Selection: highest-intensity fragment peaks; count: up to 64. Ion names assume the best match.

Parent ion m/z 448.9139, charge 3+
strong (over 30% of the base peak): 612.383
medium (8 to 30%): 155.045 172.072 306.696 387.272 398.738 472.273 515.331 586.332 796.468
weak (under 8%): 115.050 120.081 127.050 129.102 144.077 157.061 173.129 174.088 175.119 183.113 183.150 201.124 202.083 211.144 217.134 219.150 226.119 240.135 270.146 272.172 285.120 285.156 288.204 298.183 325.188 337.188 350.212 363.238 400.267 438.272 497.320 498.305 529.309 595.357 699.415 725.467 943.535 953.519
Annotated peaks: 175.119 y1; 272.172 y2; 400.267 y3; 529.309 y4; 586.332 y5; 699.415 y6; 350.212 y6^2+; 796.468 y7; 398.738 y7^2+; 943.535 y8; 472.273 y8^2+; 202.083 b2; 285.156 y5-NH3^2+; 285.120 b3-H2O; 174.088 a2; 120.081 imm. F
Best candidate: NSTVFPLGEKPR [99%]
Modified residues: none
Precursor error: +0.1 ppm
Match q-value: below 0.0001
Protein: Uncharacterized protein (KIW84_055685, A0A9D4WZ95)
Protein positions: 57-68
Protein's organism: Pisum sativum
Precursor neutral mass: 1343.720 Da
Order not fixed by the main ion series: N1-S2, T3-V4
Likely co-fragmented peptide: GNLPQVIR, 2+, precursor 448.77. Ions: 172.072 b2; 288.204 y2; 387.272 y3; 515.331 y4; 612.383 y5; 725.467 y6

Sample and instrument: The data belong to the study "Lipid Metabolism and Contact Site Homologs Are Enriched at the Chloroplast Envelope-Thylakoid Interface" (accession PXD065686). The sample was taken from Lathyrus oleraceus. Sample details: material: chloroplast membrane fraction; extract: sucrose gradient membrane fraction, in-gel tryptic digest. The digesting enzyme was trypsin. The data come from Orbitrap Eclipse.